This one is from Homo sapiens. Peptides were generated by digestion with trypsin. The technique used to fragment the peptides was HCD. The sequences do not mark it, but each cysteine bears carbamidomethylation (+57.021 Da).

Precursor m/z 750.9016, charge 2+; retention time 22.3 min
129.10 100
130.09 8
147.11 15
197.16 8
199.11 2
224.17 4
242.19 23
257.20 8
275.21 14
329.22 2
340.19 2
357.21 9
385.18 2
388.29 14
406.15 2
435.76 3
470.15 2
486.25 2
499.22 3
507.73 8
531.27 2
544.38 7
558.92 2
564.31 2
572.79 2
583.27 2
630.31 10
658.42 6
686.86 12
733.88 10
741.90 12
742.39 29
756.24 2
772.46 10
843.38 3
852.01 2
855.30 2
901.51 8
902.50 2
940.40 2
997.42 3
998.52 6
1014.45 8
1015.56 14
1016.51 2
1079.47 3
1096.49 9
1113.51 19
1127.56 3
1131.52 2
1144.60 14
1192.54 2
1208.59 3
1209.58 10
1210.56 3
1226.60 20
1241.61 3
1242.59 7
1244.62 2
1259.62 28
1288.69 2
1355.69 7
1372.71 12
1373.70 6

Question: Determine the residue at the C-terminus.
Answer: Lysine, K.

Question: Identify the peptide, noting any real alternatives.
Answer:
1. KIDENENNGVLKK 99%

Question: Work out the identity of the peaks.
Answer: 147.11: y1, 275.21: y2, 388.29: y3, 544.38: y5, 658.42: y6, 772.46: y7, 901.51: y8, 1015.56: y9, 1144.60: y10, 572.79: y10++, 1259.62: y11, 630.31: y11++, 1372.71: y12, 686.86: y12++, 242.19: b2, 357.21: b3, 486.25: b4, 843.38: b7, 1014.45: b9, 507.73: b9++, 1113.51: b10, 1226.60: b11, 129.10: y1-H2O, 130.09: y1-NH3, 257.20: y2-H2O, 998.52: y9-NH3, 1127.56: y10-NH3, 1241.61: y11-H2O, 1242.59: y11-NH3, 1355.69: y12-NH3, 224.17: b2-H2O, 340.19: b3-NH3, 583.27: b5-NH3, 940.40: b8-NH3, 997.42: b9-NH3, 499.22: b9-NH3++, 1096.49: b10-NH3, 1208.59: b11-H2O, 1209.58: b11-NH3, 329.22: a3, 741.90: prec-H2O++, 742.39: prec-NH3++, 385.18: int NNGV

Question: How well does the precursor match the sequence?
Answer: m/z (calc) = 750.9045; error = -3.8 ppm.

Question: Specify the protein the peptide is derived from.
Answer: DDB1- and CUL4-associated factor 8 (DCAF8, Q5TAQ9), residues 363 to 375.